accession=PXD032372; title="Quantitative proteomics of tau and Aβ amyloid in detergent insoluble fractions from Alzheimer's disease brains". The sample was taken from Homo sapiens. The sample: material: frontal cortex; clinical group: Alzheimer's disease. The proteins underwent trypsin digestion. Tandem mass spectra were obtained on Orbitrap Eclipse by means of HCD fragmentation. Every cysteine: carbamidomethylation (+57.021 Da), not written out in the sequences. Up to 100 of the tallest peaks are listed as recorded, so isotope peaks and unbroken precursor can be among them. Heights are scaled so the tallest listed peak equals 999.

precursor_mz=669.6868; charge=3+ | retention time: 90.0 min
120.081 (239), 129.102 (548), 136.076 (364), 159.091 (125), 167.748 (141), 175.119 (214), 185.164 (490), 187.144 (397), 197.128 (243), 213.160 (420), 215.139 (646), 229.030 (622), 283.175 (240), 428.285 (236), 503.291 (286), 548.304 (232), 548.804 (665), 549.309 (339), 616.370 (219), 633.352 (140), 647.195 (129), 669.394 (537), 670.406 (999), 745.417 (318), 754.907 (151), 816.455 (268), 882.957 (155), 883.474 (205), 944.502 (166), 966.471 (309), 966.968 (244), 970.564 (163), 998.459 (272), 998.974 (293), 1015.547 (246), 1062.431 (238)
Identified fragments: y1 (175.119); a2 (215.139); y4 (503.291); y5 (616.370); y11²⁺ (633.352); y6 (745.417); y7 (816.455); y15²⁺ (882.957); y8 (944.502); y9 (1015.547)
Peptide: EIEQELHLAQAEIQSLR
P(correct): 0.99
Molecular formula: C86H143N25O30
Calculated monoisotopic mass: 2006.0433 Da
Mass error: -2.3 ppm
Explained intensity: 23%
Bond coverage: 9 of 16
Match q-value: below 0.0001
Order not fixed by the main ion series: E1-I2, E3-L6, H7-L8, Q14-L16